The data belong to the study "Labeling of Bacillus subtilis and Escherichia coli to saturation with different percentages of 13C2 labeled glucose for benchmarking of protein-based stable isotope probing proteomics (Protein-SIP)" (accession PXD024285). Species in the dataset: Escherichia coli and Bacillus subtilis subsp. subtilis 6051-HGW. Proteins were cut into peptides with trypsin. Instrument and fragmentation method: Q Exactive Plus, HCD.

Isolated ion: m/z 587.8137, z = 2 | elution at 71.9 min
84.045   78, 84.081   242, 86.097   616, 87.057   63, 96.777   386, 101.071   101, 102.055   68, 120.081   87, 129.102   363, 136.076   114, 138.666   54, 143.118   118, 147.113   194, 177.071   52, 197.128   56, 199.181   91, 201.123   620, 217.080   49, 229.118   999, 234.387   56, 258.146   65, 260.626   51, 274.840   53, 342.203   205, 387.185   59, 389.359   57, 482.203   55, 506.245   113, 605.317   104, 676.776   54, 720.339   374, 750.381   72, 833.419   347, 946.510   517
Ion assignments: E-18 immonium (84.05); K-17 immonium (84.08); L/I immonium (86.10); E immonium (102.06); y(1)-18 (129.10); y(1) (147.11); a(2) (201.12); b(2) (229.12); y(2)-18 (258.15); b(3) (342.20); y(3)-18 (387.19); y(4) (506.25); y(5) (605.32); y(6) (720.34); y(7) (833.42); y(8) (946.51)
Peptide candidates:
1) VELLDVTEEK (99%)
Mods: none
Chemical formula: C51H87N11O20
Backbone bonds with an ion: 6 of 9
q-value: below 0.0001
Source protein: Flagellar motor switch phosphatase FliY (fliY, P24073)
Position in protein: 168-177
Residues whose order the peaks leave open: V1-E2, T7-E9